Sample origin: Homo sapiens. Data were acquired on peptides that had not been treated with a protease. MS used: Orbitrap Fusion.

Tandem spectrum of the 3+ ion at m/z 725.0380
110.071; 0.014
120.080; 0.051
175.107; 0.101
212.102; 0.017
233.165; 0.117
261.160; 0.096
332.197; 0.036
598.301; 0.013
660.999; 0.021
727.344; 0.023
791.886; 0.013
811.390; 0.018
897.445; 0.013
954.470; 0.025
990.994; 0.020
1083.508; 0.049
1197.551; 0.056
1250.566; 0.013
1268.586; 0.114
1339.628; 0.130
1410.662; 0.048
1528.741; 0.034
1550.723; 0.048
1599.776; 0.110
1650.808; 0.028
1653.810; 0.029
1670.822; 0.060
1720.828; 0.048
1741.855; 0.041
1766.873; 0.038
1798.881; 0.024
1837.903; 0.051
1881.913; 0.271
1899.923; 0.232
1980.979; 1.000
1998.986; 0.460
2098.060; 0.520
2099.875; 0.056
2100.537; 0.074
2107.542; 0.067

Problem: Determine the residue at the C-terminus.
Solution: G, glycine.

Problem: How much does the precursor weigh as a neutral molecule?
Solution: 2172.092 Da, obtained as 3 × (m/z − 1.00728).

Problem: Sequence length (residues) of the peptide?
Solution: It contains 21 residues.

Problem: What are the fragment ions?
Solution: imm H (110.071), imm F (120.080), y2 (175.107), a2 (233.165), b2 (261.160), b3 (332.197), int PSYIH (598.301), int PSYIHE (727.344), b14-NH3²⁺ (791.886), b19-H2O²⁺ (990.994), b13 (1528.741), b14 (1599.776), b15 (1670.822), b16 (1741.855), b17 (1798.881), b18-H2O (1881.913), b18 (1899.923), b19-H2O (1980.979), b19 (1998.986), b20 (2098.060)

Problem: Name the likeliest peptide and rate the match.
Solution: FLAPSYIHEVQENAAAGTVVG (near certain)

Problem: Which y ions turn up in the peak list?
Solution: y2.

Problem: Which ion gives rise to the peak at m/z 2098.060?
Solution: The signal at m/z 2098.060 corresponds to b20, namely the first 20 residues (FLAPSYIHEVQENAAAGTVV), charge 1+.